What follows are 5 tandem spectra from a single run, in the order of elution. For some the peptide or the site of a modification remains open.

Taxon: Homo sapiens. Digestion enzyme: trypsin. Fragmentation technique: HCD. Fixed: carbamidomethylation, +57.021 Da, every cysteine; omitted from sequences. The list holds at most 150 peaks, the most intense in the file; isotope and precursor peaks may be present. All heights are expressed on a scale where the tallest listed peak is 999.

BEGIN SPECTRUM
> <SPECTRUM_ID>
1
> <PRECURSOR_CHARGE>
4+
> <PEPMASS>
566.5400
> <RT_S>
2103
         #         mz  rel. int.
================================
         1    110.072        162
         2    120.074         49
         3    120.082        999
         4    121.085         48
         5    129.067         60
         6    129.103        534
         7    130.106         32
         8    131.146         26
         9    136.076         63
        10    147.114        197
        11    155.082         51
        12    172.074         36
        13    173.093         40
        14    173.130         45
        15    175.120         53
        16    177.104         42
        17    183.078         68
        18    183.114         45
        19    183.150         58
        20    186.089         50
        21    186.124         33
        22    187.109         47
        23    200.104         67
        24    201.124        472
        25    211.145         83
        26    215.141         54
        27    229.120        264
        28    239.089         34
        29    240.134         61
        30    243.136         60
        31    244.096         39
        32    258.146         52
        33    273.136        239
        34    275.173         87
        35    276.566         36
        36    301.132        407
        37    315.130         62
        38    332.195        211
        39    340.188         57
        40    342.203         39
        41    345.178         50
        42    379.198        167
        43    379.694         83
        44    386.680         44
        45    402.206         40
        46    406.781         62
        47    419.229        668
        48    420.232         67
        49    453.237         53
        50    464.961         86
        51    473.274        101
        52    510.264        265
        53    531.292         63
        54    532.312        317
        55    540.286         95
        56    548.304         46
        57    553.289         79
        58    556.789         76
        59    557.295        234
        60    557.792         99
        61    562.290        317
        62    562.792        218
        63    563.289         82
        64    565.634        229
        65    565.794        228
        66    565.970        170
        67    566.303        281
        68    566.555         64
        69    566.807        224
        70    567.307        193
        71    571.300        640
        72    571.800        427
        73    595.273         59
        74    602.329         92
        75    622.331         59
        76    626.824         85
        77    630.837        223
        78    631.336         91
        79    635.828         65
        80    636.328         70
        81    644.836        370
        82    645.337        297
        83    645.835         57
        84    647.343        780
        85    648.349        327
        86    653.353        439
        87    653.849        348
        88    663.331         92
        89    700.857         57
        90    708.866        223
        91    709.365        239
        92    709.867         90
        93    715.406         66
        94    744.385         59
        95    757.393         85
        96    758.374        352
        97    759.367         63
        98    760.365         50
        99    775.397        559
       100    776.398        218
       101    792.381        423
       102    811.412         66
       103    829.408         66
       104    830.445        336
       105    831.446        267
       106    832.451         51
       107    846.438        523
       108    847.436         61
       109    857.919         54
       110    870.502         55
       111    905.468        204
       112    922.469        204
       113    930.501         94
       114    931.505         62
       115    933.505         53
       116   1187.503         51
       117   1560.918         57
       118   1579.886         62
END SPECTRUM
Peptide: KSEKPLENGTGFQAQDISGQK with an M+1 precursor
How sure: 0.85
Annotated peaks:
* 120.082 = immonium F
* 121.085 = immonium F 13C
* 129.103 = y1-H2O
* 130.106 = y1-H2O 13C
* 147.114 = y1
* 172.074 = internal NG
* 173.093 = b3++
* 173.130 = internal IS-CO
* 183.114 = internal IS-H2O
* 183.150 = internal PL-CO
* 186.089 = internal GQ
* 200.104 = internal QA
* 201.124 = internal IS
* 211.145 = internal PL
* 215.141 = internal LE-CO
* 229.120 = internal DI
* 243.136 = internal LE
* 244.096 = internal EN
* 258.146 = y2-NH3
* 275.173 = y2
* 315.130 = internal AQD
* 332.195 = y3
* 340.188 = internal PLE
* 345.178 = b3
* 379.198 = y7-H2O++
* 379.694 = y7-NH3++
* 402.206 = y4-NH3
* 419.229 = y4
* 420.232 = y4 13C
* 473.274 = b4
* 532.312 = y5
* 562.290 = b11-H2O++
* 562.792 = b11-H2O++ 13C
* 563.289 = b11-H2O++ 13C2
* 571.300 = b11++
* 571.800 = b11++ 13C
* 635.828 = b12-H2O++
* 636.328 = b12-NH3++
* 644.836 = b12++
* 645.337 = b12++ 13C
* 645.835 = b12++ 13C2
* 647.343 = y6
* 648.349 = y6 13C
* 663.331 = b19+++
* 708.866 = b13++
* 709.365 = b13++ 13C
* 709.867 = b13++ 13C2
* 744.385 = b14++
* 757.393 = y7-H2O
* 758.374 = y7-NH3
* 775.397 = y7
* 776.398 = y7 13C
* 829.408 = y8-NH3
* 846.438 = y8
* 847.436 = y8 13C
* 922.469 = b17++

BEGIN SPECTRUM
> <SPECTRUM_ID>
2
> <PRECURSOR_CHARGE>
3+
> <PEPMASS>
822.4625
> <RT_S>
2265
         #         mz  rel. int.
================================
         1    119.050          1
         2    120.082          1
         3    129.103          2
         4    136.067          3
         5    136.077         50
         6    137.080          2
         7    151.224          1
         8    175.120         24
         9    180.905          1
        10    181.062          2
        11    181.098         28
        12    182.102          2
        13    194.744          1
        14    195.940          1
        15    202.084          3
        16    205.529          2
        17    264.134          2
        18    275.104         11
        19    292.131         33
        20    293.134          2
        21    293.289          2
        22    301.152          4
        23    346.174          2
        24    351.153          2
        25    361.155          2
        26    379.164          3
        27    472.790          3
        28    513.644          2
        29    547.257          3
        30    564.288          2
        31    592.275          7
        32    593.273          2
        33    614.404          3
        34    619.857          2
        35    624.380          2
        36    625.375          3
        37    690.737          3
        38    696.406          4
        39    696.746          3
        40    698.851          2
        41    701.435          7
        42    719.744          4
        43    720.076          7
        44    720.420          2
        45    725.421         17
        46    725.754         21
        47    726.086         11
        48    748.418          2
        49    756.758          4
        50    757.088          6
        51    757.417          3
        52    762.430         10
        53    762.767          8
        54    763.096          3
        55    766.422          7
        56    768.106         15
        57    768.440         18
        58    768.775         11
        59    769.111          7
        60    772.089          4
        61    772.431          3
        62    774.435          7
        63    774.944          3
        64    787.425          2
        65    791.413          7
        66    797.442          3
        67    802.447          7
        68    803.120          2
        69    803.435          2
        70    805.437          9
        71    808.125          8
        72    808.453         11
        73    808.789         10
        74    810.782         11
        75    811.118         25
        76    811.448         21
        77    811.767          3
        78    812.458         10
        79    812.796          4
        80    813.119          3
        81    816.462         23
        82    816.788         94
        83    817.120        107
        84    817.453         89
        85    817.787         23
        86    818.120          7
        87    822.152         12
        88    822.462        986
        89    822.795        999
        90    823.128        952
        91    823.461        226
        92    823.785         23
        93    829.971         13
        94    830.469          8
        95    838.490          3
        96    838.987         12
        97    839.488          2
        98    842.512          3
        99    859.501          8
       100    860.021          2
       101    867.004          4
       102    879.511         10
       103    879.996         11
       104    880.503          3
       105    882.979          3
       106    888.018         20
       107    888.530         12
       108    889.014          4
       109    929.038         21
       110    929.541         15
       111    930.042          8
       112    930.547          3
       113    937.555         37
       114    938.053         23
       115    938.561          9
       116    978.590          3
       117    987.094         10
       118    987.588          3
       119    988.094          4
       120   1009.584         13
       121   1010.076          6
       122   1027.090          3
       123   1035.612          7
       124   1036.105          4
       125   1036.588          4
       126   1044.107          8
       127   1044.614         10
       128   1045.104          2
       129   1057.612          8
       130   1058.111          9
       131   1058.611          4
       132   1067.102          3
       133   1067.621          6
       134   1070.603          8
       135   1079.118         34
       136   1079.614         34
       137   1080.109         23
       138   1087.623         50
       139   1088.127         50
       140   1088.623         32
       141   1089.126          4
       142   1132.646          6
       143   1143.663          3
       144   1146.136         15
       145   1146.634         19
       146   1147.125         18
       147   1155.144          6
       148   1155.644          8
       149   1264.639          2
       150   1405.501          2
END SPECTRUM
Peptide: YQSNVVVKYHFRSRSVLVQR
How sure: 0.99
Annotated peaks:
* 120.082 = immonium F
* 136.077 = immonium Y
* 137.080 = immonium Y 13C
* 175.120 = y1
* 202.084 = internal SN
* 264.134 = a2
* 275.104 = b2-NH3
* 292.131 = b2
* 293.134 = b2 13C
* 301.152 = internal SNV
* 361.155 = b3-H2O
* 379.164 = b3
* 472.790 = y8++
* 592.275 = b5
* 593.273 = b5 13C
* 614.404 = y5
* 624.380 = y10++
* 696.406 = y17+++
* 696.746 = y17+++ 13C
* 701.435 = y6
* 725.421 = y18+++
* 725.754 = y18+++ 13C
* 726.086 = y18+++ 13C2
* 768.106 = y19+++
* 768.440 = y19+++ 13C
* 768.775 = y19+++ 13C2
* 769.111 = y19+++ 13C3
* 774.435 = y12++
* 816.462 = p-H2O+++
* 816.788 = p-NH3+++
* 817.120 = p-NH3+++ 13C
* 817.453 = p-NH3+++ 13C2
* 817.787 = p-NH3+++ 13C3
* 822.462 = p+++
* 822.795 = p+++ 13C
* 823.128 = p+++ 13C2
* 823.461 = p+++ 13C3
* 829.971 = y13-NH3++
* 830.469 = y13-NH3++ 13C
* 838.490 = y13++
* 879.511 = y14-NH3++
* 882.979 = b14++
* 888.018 = y14++
* 929.038 = y15-NH3++
* 929.541 = y15-NH3++ 13C
* 930.042 = y15-NH3++ 13C2
* 930.547 = y15-NH3++ 13C3
* 937.555 = y15++
* 938.053 = y15++ 13C
* 938.561 = y15++ 13C2
* 978.590 = y16-NH3++
* 987.094 = y16++
* 987.588 = y16++ 13C
* 988.094 = y16++ 13C2
* 1035.612 = y17-NH3++
* 1036.105 = y17-NH3++ 13C
* 1044.107 = y17++
* 1044.614 = y17++ 13C
* 1079.118 = y18-NH3++
* 1079.614 = y18-NH3++ 13C
* 1080.109 = y18-NH3++ 13C2
* 1087.623 = y18++
* 1088.127 = y18++ 13C
* 1088.623 = y18++ 13C2
* 1089.126 = y18++ 13C3
* 1146.136 = b19++
* 1146.634 = b19++ 13C

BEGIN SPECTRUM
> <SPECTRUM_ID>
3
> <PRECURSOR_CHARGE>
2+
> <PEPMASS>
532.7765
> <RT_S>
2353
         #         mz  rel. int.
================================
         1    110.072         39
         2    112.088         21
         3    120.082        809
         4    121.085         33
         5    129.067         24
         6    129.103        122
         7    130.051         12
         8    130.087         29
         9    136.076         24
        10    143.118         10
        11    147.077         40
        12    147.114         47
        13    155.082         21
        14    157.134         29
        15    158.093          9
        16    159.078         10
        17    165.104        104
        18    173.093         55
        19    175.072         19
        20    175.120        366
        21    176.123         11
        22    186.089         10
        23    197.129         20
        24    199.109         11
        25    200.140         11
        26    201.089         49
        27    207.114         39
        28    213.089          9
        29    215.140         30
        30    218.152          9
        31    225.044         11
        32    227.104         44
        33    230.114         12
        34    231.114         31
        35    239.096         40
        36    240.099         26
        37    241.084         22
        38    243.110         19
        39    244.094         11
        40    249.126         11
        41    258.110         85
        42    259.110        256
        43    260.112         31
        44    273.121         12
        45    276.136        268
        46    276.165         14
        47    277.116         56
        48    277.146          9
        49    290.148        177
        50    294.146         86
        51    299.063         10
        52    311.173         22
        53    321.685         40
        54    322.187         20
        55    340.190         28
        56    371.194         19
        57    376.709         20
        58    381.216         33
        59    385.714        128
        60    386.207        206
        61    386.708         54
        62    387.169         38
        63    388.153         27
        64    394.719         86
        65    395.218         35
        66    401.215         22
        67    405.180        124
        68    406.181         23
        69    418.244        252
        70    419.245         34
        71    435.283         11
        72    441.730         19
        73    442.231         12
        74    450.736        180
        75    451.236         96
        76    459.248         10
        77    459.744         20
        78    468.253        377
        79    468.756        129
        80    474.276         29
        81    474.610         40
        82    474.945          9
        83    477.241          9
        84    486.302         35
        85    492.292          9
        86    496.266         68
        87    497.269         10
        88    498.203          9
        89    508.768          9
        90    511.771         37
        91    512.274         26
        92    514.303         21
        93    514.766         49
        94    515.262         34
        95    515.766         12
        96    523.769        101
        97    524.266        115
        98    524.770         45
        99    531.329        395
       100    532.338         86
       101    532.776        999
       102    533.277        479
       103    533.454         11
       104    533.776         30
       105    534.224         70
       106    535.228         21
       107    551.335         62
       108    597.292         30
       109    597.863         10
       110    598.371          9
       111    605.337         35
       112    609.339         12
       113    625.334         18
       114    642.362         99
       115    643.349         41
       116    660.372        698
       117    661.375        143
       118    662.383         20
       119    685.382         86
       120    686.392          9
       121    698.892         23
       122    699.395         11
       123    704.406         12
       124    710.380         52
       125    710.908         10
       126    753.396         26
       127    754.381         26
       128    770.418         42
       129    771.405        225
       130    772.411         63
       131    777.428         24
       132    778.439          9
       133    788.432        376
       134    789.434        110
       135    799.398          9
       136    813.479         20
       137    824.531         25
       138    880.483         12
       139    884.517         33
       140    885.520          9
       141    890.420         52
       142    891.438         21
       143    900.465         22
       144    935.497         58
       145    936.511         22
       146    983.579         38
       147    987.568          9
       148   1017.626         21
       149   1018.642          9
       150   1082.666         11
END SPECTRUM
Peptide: (ac)-SFQELKDR
How sure: 0.99
Annotated peaks:
* 112.088 = immonium R-NH3
* 120.082 = immonium F
* 121.085 = immonium F 13C
* 130.051 = b1
* 158.093 = y1-NH3
* 175.120 = y1
* 176.123 = y1 13C
* 230.114 = internal QE-CO
* 240.099 = internal QE-H2O
* 249.126 = a2
* 258.110 = internal QE
* 259.110 = b2-H2O
* 260.112 = b2-H2O 13C
* 273.121 = y2-NH3
* 276.136 = internal FQ
* 277.116 = b2
* 290.148 = y2
* 321.685 = y5-H2O++
* 322.187 = y5-H2O++ 13C
* 371.194 = internal QEL
* 385.714 = y6-H2O++
* 386.207 = y6-NH3++
* 386.708 = y6-NH3++ 13C
* 387.169 = b3-H2O
* 388.153 = b3-NH3
* 394.719 = y6++
* 395.218 = y6++ 13C
* 401.215 = y3-NH3
* 405.180 = b3
* 406.181 = b3 13C
* 418.244 = y3
* 419.245 = y3 13C
* 459.248 = y7-H2O++
* 459.744 = y7-NH3++
* 468.253 = y7++
* 468.756 = y7++ 13C
* 514.303 = y4-NH3
* 523.769 = p-H2O++
* 524.266 = p-NH3++
* 524.770 = p-NH3++ 13C
* 532.776 = p++
* 533.277 = p++ 13C
* 533.776 = p++ 13C2
* 642.362 = y5-H2O
* 643.349 = y5-NH3
* 660.372 = y5
* 661.375 = y5 13C
* 662.383 = y5 13C2
* 770.418 = y6-H2O
* 771.405 = y6-NH3
* 772.411 = y6-NH3 13C
* 788.432 = y6
* 789.434 = y6 13C
* 935.497 = y7

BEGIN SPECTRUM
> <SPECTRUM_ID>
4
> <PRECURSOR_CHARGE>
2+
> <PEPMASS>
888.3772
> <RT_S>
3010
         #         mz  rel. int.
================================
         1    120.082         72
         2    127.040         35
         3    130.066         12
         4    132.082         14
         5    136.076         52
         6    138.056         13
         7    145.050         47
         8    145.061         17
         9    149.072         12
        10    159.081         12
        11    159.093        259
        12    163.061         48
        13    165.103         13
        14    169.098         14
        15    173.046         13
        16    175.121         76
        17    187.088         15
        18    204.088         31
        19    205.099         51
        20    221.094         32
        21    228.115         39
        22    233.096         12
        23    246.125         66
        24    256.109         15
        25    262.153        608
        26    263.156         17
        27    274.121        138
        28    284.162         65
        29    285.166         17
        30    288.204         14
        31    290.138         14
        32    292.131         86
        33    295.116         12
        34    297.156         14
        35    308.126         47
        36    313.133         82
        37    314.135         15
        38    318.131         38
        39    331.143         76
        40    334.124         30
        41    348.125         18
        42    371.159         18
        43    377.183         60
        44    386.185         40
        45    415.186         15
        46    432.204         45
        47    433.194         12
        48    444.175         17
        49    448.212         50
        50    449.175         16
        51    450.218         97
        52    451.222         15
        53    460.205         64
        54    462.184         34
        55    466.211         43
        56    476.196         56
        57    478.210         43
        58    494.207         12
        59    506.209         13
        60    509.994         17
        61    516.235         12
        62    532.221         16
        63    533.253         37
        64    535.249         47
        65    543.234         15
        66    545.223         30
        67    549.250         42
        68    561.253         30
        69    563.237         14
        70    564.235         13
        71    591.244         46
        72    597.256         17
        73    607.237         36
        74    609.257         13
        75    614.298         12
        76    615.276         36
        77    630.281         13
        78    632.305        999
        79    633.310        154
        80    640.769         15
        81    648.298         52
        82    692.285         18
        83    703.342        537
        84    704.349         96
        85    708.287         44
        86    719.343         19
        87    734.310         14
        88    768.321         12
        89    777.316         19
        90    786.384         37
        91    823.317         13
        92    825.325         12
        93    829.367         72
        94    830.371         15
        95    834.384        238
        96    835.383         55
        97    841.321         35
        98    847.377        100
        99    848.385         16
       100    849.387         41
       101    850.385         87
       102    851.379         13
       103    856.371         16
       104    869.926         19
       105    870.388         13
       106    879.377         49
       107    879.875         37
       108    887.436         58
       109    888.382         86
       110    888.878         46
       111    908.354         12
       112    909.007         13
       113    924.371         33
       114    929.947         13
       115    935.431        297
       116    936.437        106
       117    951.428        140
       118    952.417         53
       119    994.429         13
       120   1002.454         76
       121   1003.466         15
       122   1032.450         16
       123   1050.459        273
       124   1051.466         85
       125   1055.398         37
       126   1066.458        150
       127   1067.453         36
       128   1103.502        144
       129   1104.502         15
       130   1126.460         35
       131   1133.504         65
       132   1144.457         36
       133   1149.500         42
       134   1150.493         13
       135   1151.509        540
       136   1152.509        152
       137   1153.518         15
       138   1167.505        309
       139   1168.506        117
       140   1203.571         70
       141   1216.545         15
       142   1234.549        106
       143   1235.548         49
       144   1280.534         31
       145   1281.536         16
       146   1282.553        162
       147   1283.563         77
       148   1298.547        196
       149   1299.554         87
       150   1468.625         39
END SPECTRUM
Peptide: FGSWM(ox)TDTMAPSADSR
How sure: 0.99
Annotated peaks:
* 120.082 = immonium F
* 145.061 = internal GS
* 159.093 = immonium W
* 169.098 = internal AP
* 175.121 = y1
* 187.088 = b2-H2O
* 205.099 = b2
* 233.096 = internal TM
* 262.153 = y2
* 263.156 = y2 13C
* 274.121 = b3-H2O
* 292.131 = b3
* 313.133 = internal GSW-H2O
* 314.135 = internal GSW-H2O 13C
* 318.131 = internal TDT
* 331.143 = internal GSW
* 334.124 = internal WM(ox)
* 348.125 = internal DTM
* 371.159 = internal PSAD
* 377.183 = y3
* 449.175 = internal TDTM
* 450.218 = a4
* 451.222 = a4 13C
* 460.205 = b4-H2O
* 478.210 = b4
* 535.249 = y5
* 561.253 = b5-CH4SO
* 607.237 = b5-H2O
* 614.298 = y6-H2O
* 615.276 = y6-NH3
* 632.305 = y6
* 633.310 = y6 13C
* 640.769 = y12-H2O++
* 703.342 = y7
* 704.349 = y7 13C
* 708.287 = b6-H2O
* 734.310 = y13-NH3++
* 823.317 = b7-H2O
* 834.384 = y8
* 835.383 = y8 13C
* 841.321 = b7
* 879.377 = p-H2O++
* 879.875 = p-H2O++ 13C
* 888.382 = p++
* 888.878 = p++ 13C
* 924.371 = b8-H2O
* 935.431 = y9
* 936.437 = y9 13C
* 1032.450 = y10-H2O
* 1050.459 = y10
* 1051.466 = y10 13C
* 1055.398 = b9-H2O
* 1133.504 = y11-H2O
* 1144.457 = b10
* 1151.509 = y11
* 1152.509 = y11 13C
* 1153.518 = y11 13C2
* 1234.549 = y12-CH4SO
* 1235.548 = y12-CH4SO 13C
* 1280.534 = y12-H2O
* 1281.536 = y12-H2O 13C
* 1298.547 = y12
* 1299.554 = y12 13C

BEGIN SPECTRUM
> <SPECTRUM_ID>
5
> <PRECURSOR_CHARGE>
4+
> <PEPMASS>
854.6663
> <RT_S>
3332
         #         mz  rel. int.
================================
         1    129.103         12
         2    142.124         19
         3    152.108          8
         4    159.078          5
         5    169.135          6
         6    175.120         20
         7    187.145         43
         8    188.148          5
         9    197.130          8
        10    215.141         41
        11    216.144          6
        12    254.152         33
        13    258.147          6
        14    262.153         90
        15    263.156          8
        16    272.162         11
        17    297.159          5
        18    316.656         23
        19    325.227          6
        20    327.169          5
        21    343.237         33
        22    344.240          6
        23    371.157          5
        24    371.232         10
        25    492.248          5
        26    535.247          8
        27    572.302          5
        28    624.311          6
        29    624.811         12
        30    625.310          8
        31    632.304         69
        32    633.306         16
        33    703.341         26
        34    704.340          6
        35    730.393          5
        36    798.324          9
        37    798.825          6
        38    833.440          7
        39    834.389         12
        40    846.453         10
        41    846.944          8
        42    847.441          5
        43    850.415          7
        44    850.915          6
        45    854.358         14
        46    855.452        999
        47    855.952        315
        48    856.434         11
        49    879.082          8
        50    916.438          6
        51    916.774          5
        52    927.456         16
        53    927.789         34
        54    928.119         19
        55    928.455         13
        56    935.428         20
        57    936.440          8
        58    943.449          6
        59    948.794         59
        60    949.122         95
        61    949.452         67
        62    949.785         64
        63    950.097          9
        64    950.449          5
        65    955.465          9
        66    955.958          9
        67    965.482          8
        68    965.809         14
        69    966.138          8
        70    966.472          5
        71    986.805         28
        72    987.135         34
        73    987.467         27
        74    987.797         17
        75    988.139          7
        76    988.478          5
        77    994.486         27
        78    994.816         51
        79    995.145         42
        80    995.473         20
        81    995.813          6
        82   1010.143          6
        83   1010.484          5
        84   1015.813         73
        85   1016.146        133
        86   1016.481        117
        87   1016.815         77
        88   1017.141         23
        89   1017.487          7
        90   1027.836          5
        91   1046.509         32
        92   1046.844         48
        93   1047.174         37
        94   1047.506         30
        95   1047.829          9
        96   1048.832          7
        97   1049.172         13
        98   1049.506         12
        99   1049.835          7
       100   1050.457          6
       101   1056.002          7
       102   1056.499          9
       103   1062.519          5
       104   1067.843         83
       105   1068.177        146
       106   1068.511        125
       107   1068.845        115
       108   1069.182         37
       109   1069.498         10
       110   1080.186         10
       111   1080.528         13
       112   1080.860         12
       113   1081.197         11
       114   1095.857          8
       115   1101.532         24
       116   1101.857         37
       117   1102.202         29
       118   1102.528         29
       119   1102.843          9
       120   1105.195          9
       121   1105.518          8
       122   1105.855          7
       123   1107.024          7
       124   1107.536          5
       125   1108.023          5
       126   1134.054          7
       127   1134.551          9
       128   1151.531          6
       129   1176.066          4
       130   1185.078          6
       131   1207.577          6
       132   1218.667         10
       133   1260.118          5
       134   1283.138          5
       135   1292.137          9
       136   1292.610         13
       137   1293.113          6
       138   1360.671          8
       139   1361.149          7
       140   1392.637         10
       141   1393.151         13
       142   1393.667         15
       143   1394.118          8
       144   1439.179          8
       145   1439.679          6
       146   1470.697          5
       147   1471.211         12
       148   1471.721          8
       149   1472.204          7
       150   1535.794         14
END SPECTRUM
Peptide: LTGVSNPITVRAMGSRFGSWM(ox)TDTMAPSADSR
How sure: 0.65
Close rivals: LTGVSNPITVRAM(ox)GSRFGSWMTDTMAPSADSR, probability 0.30
These differ only in where the modification sits.
Annotated peaks, assuming the first:
* 159.078 = internal TG
* 175.120 = y1
* 187.145 = a2
* 188.148 = a2 13C
* 197.130 = b2-H2O
* 215.141 = b2
* 216.144 = b2 13C
* 254.152 = b3-H2O
* 258.147 = internal TGV
* 262.153 = y2
* 263.156 = y2 13C
* 272.162 = b3
* 316.656 = y6++
* 327.169 = internal APSA
* 343.237 = a4
* 344.240 = a4 13C
* 371.157 = internal PSAD
* 371.232 = b4
* 535.247 = y5
* 632.304 = y6
* 633.306 = y6 13C
* 703.341 = y7
* 704.340 = y7 13C
* 834.389 = y8
* 850.415 = p-NH3++++
* 916.438 = y25+++
* 916.774 = y25+++ 13C
* 935.428 = y9
* 948.794 = y26+++
* 949.122 = y26+++ 13C
* 949.452 = y26+++ 13C2
* 949.785 = y26+++ 13C3
* 986.805 = y27+++
* 987.135 = y27+++ 13C
* 987.467 = y27+++ 13C2
* 987.797 = y27+++ 13C3
* 1015.813 = y28+++
* 1016.146 = y28+++ 13C
* 1016.481 = y28+++ 13C2
* 1016.815 = y28+++ 13C3
* 1050.457 = y10
* 1067.843 = y30+++
* 1068.177 = y30+++ 13C
* 1068.511 = y30+++ 13C2
* 1068.845 = y30+++ 13C3
* 1101.532 = y31+++
* 1101.857 = y31+++ 13C
* 1470.697 = y27-H2O++
* 1471.211 = y27-H2O++ 13C
* 1471.721 = y27-H2O++ 13C2